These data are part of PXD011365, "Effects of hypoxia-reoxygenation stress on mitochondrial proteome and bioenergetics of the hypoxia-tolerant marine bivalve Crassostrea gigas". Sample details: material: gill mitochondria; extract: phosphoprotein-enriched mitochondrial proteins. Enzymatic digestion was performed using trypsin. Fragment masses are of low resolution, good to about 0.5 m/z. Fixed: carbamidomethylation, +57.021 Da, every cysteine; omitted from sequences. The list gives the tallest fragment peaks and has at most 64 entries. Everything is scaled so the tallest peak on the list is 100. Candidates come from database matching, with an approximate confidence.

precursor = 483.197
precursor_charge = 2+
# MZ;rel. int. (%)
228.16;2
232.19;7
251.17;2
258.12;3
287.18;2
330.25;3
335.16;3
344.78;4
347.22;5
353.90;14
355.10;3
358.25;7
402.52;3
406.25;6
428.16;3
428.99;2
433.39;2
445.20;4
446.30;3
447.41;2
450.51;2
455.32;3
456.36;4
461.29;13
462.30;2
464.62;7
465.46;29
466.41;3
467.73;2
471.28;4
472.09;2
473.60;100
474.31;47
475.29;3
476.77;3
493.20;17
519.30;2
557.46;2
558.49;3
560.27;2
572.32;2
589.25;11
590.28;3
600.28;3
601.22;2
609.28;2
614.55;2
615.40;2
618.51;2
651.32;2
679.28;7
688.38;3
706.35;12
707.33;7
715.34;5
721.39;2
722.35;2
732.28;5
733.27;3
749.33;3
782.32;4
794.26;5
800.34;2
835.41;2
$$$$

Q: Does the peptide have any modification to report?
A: No.

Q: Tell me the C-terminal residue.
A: It is arginine (R).

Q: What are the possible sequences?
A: GNDWSACR
Confidence: 0.98
Not ruled out: n/a

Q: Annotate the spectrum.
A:
b3	287.18
y2	335.16
y3	406.25
p-H2O++	474.31
y4	493.20
y5	679.28
y6	794.26

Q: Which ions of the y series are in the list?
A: y2, y3, y4, y5 and y6.

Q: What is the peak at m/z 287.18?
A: What appears at m/z 287.18 is b3, namely the first 3 residues (GND), charge 1+.

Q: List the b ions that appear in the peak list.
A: b3.